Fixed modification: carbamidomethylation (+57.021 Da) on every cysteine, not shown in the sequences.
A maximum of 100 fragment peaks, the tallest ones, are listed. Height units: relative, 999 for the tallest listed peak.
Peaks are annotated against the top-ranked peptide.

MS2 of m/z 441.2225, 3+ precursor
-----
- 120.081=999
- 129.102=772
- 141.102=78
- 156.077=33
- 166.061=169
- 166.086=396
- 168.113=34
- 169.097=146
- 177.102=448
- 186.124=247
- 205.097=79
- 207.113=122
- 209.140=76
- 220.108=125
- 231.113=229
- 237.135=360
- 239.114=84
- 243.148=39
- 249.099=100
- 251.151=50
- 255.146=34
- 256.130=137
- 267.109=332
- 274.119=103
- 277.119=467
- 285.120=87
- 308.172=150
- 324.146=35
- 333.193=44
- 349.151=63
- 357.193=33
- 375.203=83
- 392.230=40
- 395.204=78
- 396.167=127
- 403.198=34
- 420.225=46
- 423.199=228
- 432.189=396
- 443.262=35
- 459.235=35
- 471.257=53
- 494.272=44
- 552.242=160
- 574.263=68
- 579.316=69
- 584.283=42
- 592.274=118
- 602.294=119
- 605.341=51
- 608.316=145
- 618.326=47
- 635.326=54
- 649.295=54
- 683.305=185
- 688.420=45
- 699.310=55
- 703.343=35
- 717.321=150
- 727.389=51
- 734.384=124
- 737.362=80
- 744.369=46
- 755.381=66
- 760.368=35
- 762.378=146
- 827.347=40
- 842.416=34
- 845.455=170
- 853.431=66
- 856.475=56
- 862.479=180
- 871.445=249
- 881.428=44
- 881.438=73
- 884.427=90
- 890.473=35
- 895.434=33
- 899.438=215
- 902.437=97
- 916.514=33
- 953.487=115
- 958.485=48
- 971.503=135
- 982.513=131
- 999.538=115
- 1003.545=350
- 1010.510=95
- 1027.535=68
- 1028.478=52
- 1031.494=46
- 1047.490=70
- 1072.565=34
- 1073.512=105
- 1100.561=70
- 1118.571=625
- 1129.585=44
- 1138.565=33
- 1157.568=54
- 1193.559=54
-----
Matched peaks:
- y1 +F, 166.086
- y3 +HE, 432.189
- y5 +GI, 602.294
- y6 +D, 717.321
- y8 +GK, 902.437
- y11 +GSF, 1193.559
- b2 +KG, 186.124
- b4 +SF, 420.225
- b6 +GK, 605.341
- b9 +DGI, 890.473
- b10 +H, 1027.535
- y2-18, 277.119
- y5-18, 584.283
- y6-18, 699.310
- y8-18, 884.427
- y9-18, 1031.494
- b2-18, 168.113
- b2-17, 169.097
- b3-18, 255.146
- b3-17, 256.130
- b4-17, 403.198
- b5-18, 459.235
- b7-17, 703.343
- b8-17, 760.368
- b10-17, 1010.510
- b11-18, 1138.565
- a4, 392.230
- a9, 862.479
- a10, 999.538
- int. GIH, 308.172
- int. FGK, 333.193
- int. GSFG, 349.151
- int. DGIH, 423.199
- Imm-F, 120.081
Possible sequences:
1) KGSFGKDGIHEF, very strong, 99%
PTMs: none | Molecular formula: C60H88N16O18 | Monoisotopic mass: 1320.6463 Da | Precursor mass error: -0.4 ppm | Bonds covered: 8 of 11 | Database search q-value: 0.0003 | Source protein: Protein disulfide-isomerase A6 homolog (pdi-6, Q11067) | Location: 376-387 | Neutral mass: 1320.646 Da

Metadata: Sample origin: Caenorhabditis elegans. Recorded for this sample: strain: syp-4::ha(ie29); gfp::cosa-1(meIs8); genotype: HA-tagged SYP-4, GFP-tagged COSA-1; material: meiotic nuclei from germline; time: young adult (48 hours after L1); medium: peptone-enriched nematode growth medium with E. coli OP50; treatment: bait: anti-HA antibody (SYP-4::HA); extract: anti-HA immunoprecipitation, in-gel digestion. Proteolytic enzyme: chymotrypsin.